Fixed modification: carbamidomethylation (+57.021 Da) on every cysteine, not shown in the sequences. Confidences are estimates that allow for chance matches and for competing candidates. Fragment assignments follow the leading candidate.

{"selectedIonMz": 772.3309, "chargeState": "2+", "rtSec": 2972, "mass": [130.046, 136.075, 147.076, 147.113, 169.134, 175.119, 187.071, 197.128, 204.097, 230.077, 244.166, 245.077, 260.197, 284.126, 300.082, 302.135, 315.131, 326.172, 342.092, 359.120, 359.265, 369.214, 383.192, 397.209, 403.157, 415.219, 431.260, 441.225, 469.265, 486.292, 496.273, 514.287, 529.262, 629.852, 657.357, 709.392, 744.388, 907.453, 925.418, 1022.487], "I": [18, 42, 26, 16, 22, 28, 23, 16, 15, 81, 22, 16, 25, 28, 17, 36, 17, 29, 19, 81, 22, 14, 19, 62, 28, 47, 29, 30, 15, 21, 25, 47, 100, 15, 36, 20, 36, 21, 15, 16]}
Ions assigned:
147.076	y1
204.097	y2
529.262	y5
657.357	y6
744.388	y7
907.453	y8
1022.487	y9
230.077	b2
359.120	b3
187.071	y2-NH3
315.131	y3-H2O
342.092	b3-NH3
169.134	internal-PV-CO
197.128	internal-PV
245.077	internal-DE
326.172	internal-PVE
383.192	internal-PVEG
136.075	imm(Y)
Best candidate: NDEYDYSKPVEGQ
Confidence: 99%
PTMs: none; Molecular formula: C66H94N16O27; Calculated mass: 1542.6474 Da; Intensity explained: 52%; Protein match: succinate dehydrogenase (g.20517, A0A1B6EZ12); Position in protein: 261-273; Measured neutral mass: 1542.647 Da

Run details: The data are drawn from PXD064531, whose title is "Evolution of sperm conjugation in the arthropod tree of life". Sample conditions: organism: Cuerna striata; material: spermatostyles (pooled from several males); extract: SDS-PAGE gel slice, in-gel tryptic digest; fraction: gel slice 2. Digestion enzyme: trypsin. The experiment used Orbitrap Fusion Lumos as its mass spectrometer.